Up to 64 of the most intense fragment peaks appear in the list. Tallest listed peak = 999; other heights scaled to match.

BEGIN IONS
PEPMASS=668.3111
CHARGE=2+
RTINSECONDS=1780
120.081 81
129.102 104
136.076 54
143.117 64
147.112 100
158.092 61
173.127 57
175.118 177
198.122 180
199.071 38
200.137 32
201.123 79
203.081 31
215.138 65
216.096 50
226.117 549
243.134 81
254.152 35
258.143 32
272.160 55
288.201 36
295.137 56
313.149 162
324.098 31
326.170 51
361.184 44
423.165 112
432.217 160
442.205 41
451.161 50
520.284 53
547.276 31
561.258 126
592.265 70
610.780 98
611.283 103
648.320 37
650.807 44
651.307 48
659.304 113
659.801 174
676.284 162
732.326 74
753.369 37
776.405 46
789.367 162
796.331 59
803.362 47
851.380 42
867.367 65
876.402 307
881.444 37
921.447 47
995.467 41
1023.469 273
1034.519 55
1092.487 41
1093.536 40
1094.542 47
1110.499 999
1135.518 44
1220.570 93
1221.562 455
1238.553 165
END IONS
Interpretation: PQSFSLDEAGER (very strong, 99%)
Elemental formula: C56H86N16O22 | Share of listed intensity explained: 64% | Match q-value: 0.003 | From protein: SWI/SNF Subunit INI1 DNA binding domain-containing protein (snfc-5, Q21831) | Residues: 16-27 | Protein's organism: Caenorhabditis elegans | Order not shown by the fragments: G10-E11
Interpreted peaks: 1110.499 is y10; 226.117 is b2; 876.402 is y8; 1023.469 is y9; 198.122 is a2; 175.118 is y1; 659.801 is prec-NH3^2; 1238.553 is y11; 676.284 is y6; 313.149 is b3; 789.367 is y7; 432.217 is y4; 561.258 is y5; 659.304 is prec-H2O^2; 611.283 is y11-H2O^2 isotope; 610.780 is y11-H2O^2; 120.081 is imm. F; 201.123 is internal-SL; 158.092 is y1-NH3; 173.127 is internal-SL-CO; 295.137 is b3-H2O; 216.096 is internal-QS; 361.184 is y3; 442.205 is b4-H2O; 1092.487 is y10-H2O

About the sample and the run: Sample species: Caenorhabditis elegans. Experimental condition: material: embryos; treatment: heat stress (26 °C); extract: GFP-Trap immunoprecipitation. Peptides were produced with trypsin as the protease. Instrument = Orbitrap Exploris 480; fragmentation = HCD.